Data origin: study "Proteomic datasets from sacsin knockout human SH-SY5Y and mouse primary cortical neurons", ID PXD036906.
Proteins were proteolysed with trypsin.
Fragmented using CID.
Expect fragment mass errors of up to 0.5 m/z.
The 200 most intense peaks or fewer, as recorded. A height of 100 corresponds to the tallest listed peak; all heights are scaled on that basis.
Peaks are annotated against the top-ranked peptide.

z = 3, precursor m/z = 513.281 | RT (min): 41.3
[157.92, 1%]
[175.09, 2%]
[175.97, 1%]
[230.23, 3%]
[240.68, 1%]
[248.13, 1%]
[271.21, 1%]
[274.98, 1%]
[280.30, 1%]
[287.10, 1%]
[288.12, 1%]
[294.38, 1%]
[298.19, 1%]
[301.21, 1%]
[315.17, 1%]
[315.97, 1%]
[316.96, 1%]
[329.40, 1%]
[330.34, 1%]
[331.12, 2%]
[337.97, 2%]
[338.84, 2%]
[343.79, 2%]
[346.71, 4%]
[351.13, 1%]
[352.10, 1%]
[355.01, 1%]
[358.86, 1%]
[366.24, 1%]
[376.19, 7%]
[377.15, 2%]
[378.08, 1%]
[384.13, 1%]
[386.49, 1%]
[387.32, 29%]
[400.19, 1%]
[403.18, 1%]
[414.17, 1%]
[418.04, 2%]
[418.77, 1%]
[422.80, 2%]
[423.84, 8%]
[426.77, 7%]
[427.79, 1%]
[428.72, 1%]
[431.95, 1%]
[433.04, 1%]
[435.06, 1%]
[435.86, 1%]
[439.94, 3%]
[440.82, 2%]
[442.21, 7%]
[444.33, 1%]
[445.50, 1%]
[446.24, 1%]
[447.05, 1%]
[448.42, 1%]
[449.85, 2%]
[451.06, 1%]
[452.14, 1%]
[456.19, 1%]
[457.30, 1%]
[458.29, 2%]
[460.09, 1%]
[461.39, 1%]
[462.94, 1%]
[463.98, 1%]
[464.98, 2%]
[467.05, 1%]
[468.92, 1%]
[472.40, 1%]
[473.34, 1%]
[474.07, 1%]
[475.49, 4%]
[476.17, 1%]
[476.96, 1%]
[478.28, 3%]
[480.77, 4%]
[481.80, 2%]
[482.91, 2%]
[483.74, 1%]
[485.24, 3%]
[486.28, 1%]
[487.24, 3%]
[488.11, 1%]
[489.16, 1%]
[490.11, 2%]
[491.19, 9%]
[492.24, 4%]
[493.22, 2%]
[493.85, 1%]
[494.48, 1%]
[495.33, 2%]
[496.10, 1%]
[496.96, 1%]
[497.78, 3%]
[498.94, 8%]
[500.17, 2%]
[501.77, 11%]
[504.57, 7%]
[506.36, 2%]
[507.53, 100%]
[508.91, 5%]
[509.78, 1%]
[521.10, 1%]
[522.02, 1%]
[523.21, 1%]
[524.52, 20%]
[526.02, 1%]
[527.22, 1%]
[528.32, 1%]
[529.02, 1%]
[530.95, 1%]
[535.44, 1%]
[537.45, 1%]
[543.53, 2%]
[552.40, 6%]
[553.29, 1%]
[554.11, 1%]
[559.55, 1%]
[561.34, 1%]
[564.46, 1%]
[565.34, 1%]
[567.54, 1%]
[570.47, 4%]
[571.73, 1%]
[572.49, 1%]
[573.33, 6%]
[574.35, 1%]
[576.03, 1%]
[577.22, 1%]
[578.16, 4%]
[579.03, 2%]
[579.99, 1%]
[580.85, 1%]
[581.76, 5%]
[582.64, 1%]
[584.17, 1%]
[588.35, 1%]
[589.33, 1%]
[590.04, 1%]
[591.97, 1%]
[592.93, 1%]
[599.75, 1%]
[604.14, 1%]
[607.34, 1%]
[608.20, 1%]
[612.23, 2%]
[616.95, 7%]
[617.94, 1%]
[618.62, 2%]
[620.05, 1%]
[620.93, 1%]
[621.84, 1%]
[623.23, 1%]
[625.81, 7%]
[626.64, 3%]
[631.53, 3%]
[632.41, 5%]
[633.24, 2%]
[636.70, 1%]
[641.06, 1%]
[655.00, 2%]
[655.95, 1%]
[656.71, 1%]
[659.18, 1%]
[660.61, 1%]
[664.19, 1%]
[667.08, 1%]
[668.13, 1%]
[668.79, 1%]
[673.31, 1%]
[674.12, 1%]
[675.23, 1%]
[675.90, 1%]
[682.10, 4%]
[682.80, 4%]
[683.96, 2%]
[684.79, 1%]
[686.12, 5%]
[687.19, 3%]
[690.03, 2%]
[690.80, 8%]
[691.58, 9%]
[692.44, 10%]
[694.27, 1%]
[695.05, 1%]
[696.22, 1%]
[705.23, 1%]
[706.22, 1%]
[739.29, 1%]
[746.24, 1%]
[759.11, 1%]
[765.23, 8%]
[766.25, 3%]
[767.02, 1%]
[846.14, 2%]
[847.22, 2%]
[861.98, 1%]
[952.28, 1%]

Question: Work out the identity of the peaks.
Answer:
- 376.19: y1+ +K(+229.16)
- 491.19: y2+ +D
- 578.16: y3+ +S
- 692.44: y4+ +N
- 346.71: y4++
- 426.77: y5++ +C(+57.02)
- 573.33: b3+ +(+229.16)-ETI
- 423.84: b5++ +LC(+57.02)
- 524.52: b7++ +NS
- 442.21: b2-H2O+
- 331.12: a1+
- 507.53: parent-H2O+++
- 377.15: y1+ 13C
- 574.35: b3+ 13C
- 579.03: y3+ 13C

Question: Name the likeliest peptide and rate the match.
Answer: (+229.16)-ETILC(+57.02)NSDK(+229.16)
Est. probability: 99%
Other possibilities: none

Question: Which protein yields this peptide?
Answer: Calsyntenin-2 (Clstn2, Q9ER65), residues 400 to 408.

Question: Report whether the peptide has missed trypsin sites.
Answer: Count: 0.

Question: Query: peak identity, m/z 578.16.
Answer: It is y3+ at m/z 578.16: the last 3 residues (SDK), charge 1+.

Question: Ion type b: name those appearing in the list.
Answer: b3, b5 and b7.